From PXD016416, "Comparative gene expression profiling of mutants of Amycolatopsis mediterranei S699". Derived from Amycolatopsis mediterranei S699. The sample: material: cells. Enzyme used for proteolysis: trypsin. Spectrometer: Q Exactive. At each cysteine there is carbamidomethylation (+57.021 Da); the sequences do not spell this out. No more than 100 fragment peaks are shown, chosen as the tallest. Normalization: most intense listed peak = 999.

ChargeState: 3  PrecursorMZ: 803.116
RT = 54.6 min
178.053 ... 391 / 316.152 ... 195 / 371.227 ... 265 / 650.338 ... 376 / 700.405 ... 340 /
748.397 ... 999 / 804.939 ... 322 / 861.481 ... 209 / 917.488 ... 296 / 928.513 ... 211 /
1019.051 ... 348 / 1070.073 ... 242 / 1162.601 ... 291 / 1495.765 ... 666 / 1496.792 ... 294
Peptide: LGVTSVELLPVHSFLDEPSLVR, 90%
PTMs: none; Elemental formula: C110H179N27O33; Theoretical neutral mass: 2406.3159 Da; Share of listed intensity explained: 83%; Bond coverage: 8 of 21; Source protein: Glycogen debranching enzyme GlgX (RAM_13185, A0A9R0NV02); Protein's organism: Amycolatopsis mediterranei; Neutral mass: 2406.326 Da; Residues whose order the peaks leave open: L1-T4, S5-E7, P10-V11, S13-F14, L15-D16, E17-R22
Labelled peaks:
SVE internal	316.15
b4	371.23
y11++	650.34
y6	700.41
y13++	748.40
y14++	804.94
y15++	861.48
y16-NH3++	917.49
y8	928.51
y18++	1019.05
y10	1162.60
y13	1495.77